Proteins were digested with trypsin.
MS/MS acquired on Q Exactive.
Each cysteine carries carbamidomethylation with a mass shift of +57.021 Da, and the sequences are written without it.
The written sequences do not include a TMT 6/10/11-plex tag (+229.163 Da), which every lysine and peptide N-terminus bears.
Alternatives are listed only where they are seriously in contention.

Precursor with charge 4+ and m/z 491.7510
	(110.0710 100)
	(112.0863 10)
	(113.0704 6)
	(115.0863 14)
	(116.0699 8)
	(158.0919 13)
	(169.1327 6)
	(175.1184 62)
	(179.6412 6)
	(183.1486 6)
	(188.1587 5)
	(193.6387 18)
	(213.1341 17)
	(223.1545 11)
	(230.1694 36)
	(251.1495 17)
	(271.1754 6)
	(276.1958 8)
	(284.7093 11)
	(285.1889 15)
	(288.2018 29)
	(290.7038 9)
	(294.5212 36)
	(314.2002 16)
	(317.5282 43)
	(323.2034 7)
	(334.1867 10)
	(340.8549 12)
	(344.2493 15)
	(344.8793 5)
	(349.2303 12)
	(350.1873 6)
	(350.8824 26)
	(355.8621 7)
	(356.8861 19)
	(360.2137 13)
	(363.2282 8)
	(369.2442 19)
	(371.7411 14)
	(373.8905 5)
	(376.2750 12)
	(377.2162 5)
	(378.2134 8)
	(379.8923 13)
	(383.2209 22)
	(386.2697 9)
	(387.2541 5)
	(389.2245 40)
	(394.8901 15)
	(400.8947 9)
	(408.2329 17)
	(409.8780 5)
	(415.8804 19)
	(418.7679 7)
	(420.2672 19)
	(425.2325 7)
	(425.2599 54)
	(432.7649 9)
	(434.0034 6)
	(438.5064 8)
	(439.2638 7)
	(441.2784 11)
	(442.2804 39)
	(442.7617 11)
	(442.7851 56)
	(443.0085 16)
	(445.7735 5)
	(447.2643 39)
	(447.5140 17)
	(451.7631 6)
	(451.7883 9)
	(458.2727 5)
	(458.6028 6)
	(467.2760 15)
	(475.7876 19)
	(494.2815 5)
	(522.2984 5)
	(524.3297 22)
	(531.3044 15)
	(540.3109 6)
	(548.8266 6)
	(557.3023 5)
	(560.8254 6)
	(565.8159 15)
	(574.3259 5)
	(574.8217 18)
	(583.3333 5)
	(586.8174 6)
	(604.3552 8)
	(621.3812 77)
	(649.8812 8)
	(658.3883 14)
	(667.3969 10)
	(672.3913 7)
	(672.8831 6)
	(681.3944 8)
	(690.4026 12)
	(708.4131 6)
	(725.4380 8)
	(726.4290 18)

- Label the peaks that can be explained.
  - y1, 175.1184
- y2, 288.2018
- y3, 425.2599
- y3 2+, 213.1341
- y4, 524.3297
- y5, 621.3812
- b1, 386.2697
- b1 2+, 193.6387
- b4 2+, 363.2282
- b5 2+, 441.2784
- b5 3+, 294.5212
- b6 3+, 350.1873
- y1-NH3, 158.0919
- y2-NH3, 271.1754
- y3-NH3, 408.2329
- y5-NH3, 604.3552
- y6-H3PO4, 690.4026
- b5-NH3 2+, 432.7649
- b6-H3PO4 2+, 475.7876
- internal-PVH, 334.1867
- Imm-H, 110.0710
- Imm-R-NH3, 112.0863
- whole tag, 230.1694

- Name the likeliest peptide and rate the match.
  RPIERS(ph)QS(ph)PVHLR
Assignment confidence: almost certain, 99%

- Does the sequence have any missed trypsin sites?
  The chain stayed uncut after R5, which makes 1.

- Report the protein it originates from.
  Msx2-interacting protein (SPEN, Q96T58), residues 720 to 732.

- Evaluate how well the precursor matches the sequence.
  Calc. m/z 491.7512, error -0.4 ppm.

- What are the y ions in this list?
  y1, y2, y3, y4 and y5.